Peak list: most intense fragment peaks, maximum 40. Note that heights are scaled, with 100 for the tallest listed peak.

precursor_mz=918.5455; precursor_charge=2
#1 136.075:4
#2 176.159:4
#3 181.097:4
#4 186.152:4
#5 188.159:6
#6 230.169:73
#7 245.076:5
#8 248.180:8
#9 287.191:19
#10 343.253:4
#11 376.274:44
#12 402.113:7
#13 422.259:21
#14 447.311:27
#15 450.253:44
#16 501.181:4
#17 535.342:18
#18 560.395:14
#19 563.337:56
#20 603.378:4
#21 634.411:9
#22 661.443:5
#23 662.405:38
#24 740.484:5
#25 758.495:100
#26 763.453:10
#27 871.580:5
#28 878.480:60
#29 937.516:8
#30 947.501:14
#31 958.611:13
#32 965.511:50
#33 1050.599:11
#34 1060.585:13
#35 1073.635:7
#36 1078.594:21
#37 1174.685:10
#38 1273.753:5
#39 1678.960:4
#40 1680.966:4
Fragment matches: 136.075: imm(Y); 230.169: whole tag; 287.191: b1+; 376.274: y1+; 422.259: a2+; 447.311: y2+; 450.253: b2+; 535.342: a3+; 560.395: y3+; 563.337: b3+; 634.411: a4+; 661.443: y4+; 662.405: b4+; 740.484: y5-H2O+; 758.495: y5+; 763.453: b5+; 871.580: y6+; 878.480: b6+; 937.516: a7+; 947.501: b7-H2O+; 958.611: y7+; 965.511: b7+; 1050.599: a8+; 1060.585: b8-H2O+; 1073.635: y8+; 1078.594: b8+; 1174.685: y9+; 1273.753: y10+
Putative peptide: (tmt)-GYLVTDSIPTLAK(tmt) (99%)
Mods: a TMT 6/10/11-plex tag on the N-terminus and a TMT 6/10/11-plex tag on K13; Calculated mass: 1835.0810 Da; Mass error: -2.5 ppm; Explained intensity: 92%; Cleavages seen: 12 of 12; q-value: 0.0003; Source protein: GH07444p (Dmel\CG1309, Q9VZF1); Protein positions: 65-77; Taxon: Drosophila melanogaster; Precursor neutral mass: 1835.076 Da

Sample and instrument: In terms of species, the sample is from Drosophila melanogaster. Digestion was done with trypsin. Spectra from Orbitrap Fusion, fragmentation method HCD.